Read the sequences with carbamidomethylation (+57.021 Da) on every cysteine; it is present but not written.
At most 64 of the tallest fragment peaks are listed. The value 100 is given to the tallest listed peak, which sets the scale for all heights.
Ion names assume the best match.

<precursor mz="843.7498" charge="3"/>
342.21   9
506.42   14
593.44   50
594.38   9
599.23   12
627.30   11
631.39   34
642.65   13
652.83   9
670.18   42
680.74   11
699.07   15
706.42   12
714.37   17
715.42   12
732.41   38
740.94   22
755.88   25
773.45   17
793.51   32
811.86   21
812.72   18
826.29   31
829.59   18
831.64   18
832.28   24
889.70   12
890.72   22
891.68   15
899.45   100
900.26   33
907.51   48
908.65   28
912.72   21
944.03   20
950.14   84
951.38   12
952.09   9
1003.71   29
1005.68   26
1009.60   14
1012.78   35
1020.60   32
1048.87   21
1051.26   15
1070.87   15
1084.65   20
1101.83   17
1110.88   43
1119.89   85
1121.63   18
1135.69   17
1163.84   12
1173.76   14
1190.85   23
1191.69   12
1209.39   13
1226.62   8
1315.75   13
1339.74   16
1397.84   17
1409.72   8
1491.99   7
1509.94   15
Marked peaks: y4 506.42; y5 593.44; y5 isotope 594.38; b5 631.39; y12^2 652.83; b12^2 670.18; b13^2 699.07; y6 706.42; b6-H2O 714.37; b6 732.41; y7 793.51; b15^2 811.86; b7 829.59; y17-H2O^2 890.72; y17^2 899.45; y8 907.51; y8 isotope 908.65; b17^2 912.72; y18^2 950.14; y19-H2O^2 1005.68; b19^2 1012.78; y9 1020.60; y21^2 1119.89; y11 or y22-H2O^2 1190.85; b11 1226.62; b12 1339.74; b14 1509.94
Best hit: MCPIETPEGPNIGLINSLSSYAR(+10), probability 0.90; or MCPLETPEGPNIGLINSLSSYAR(+10), probability 0.05
Modifications: a heavy SILAC label on R23 | Theoretical neutral mass: 2528.2279 Da | Precursor error: -0.1 ppm | Bonds covered: 13 of 22 | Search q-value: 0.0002 | Precursor neutral mass: 2528.228 Da | Residues whose order the peaks leave open: M1-C2, P3-E5, E8-N11, S20-R23

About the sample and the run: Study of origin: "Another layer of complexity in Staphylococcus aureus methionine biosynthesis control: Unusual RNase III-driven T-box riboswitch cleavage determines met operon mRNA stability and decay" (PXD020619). The origin of the sample is Staphylococcus aureus subsp. aureus str. Newman. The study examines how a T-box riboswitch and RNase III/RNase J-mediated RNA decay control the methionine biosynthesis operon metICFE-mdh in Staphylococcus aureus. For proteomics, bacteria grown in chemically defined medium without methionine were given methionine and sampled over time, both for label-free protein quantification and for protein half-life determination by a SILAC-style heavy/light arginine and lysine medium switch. Sample details: strain: Newman; material: cells; medium: chemically defined medium without methionine; treatment: methionine addition after methionine deprivation; dose: 10 mM methionine. The proteins had been digested by trypsin. Fragment m/z values are accurate only to about 0.5.